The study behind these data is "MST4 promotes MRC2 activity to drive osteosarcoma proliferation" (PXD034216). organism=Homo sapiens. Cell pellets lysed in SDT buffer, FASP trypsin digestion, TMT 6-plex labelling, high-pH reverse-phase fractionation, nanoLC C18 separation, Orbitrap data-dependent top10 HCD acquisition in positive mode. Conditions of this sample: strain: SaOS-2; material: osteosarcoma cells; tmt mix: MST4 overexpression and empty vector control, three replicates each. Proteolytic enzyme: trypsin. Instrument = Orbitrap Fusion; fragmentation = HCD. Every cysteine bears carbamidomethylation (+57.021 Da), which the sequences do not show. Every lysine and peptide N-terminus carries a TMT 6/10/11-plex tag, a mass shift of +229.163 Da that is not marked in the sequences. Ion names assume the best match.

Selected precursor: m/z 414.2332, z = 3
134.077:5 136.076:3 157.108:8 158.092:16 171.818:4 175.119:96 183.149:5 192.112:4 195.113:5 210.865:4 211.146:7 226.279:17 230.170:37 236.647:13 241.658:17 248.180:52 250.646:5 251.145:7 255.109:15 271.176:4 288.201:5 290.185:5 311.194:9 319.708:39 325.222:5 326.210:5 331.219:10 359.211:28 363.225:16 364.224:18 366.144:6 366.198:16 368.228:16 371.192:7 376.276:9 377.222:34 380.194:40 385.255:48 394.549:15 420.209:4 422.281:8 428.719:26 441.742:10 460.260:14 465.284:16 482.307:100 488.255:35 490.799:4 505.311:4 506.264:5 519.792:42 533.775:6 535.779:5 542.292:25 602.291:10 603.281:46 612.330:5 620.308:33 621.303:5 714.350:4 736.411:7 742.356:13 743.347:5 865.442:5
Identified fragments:
y1-H2O 157.108
y1-NH3 158.092
y1 175.119
int(PP) 195.113
whole tag 230.170
y4 2+ 241.658
y2-NH3 271.176
y2 288.201
y5-NH3 2+ 311.194
y5 2+ 319.708
a1 331.219
b1 359.211
y3-NH3 368.228
b4-H2O 2+ 371.192
y6 2+ 377.222
b4 2+ 380.194
y3 385.255
b5-NH3 2+ 420.209
b5 2+ 428.719
y7 2+ 441.742
a2 460.260
y4-NH3 465.284
y4 482.307
b2 488.255
b3 603.281
y6-NH3 736.411
b4-NH3 742.356
y7-NH3 865.442
Shortlist:
1) EEDRPPLR - 99%
Modified residues: only the fixed ones
Error: +0.3 ppm
Intensity explained: 64%
Backbone bonds with an ion: 7 of 7
Source protein: Coatomer subunit beta (COPB1, P53618)
Residues: 536-543
Taxon: Homo sapiens